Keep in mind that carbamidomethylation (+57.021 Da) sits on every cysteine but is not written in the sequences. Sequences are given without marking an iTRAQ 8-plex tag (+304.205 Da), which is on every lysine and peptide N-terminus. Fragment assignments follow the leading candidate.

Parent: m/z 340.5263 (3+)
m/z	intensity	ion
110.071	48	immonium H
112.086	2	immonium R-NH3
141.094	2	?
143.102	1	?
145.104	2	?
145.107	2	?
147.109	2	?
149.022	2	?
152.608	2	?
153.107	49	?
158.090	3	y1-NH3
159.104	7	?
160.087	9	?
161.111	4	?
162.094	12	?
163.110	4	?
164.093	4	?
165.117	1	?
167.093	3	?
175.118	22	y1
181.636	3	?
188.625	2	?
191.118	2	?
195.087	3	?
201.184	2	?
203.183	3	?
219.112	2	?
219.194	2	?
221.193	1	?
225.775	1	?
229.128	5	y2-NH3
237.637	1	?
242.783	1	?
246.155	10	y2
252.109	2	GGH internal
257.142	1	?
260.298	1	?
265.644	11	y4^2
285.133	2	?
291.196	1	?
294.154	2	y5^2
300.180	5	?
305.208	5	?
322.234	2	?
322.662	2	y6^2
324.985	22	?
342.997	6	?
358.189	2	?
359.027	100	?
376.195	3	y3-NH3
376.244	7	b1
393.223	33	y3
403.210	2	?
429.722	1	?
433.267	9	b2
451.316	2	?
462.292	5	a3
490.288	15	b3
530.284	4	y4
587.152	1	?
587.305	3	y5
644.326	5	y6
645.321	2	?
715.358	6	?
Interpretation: AGGHFAR
Confidence in the match: 0.99
Modifications: only the fixed ones | Elemental formula: C38[13C]7H70N15[15N]O11 | Calculated mass: 1018.5615 Da | Precursor mass error: -4.4 ppm | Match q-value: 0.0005 | From protein: NAD-dependent epimerase/dehydratase domain-containing protein (PHATRDRAFT_17671, B7FQ48) | Residues: 386-392 | Organism: Phaeodactylum tricornutum | Measured neutral mass: 1018.557 Da

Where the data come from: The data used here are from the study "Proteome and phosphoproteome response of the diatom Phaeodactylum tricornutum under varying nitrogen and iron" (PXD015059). Sample origin: Phaeodactylum tricornutum. Recorded for this sample: material: cells. Digestion enzyme: trypsin. Note that the instrument was LTQ Orbitrap Velos.